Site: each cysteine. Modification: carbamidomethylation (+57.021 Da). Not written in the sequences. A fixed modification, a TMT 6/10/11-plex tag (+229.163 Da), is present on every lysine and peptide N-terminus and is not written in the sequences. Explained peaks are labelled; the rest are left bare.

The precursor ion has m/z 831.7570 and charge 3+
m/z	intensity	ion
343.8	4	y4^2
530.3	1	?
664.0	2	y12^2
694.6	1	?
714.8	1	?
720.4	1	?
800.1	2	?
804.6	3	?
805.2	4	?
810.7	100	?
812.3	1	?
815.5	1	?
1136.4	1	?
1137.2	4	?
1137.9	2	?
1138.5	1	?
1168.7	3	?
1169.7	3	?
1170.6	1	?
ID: GEQGFM[+15.9949]GNTGPSGAVGDRGPK - highly likely, 90%
Modified residues: oxidation on M6
Molecular formula: C99[13C]8H171N29[15N]2O35S
Calculated mass: 2492.2484 Da
Mass error: +0.3 ppm
Matched intensity: 4%
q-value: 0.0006
From protein: Collagen alpha-2(IV) chain (Col4a2, P08122)
Protein positions: 1345-1365
Precursor neutral mass: 2492.249 Da
Order not shown by the fragments: G1-T9, G10-D17, R18-K21

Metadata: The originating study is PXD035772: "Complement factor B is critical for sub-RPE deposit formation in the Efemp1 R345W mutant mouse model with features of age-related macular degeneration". Species sampled: Mus musculus. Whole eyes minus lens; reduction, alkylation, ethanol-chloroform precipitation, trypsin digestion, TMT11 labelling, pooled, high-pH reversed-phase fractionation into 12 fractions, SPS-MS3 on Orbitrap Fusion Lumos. Cleaved with trypsin. Instrument = Orbitrap Fusion Lumos; fragmentation = CID. Expect fragment mass errors of up to 0.5 m/z.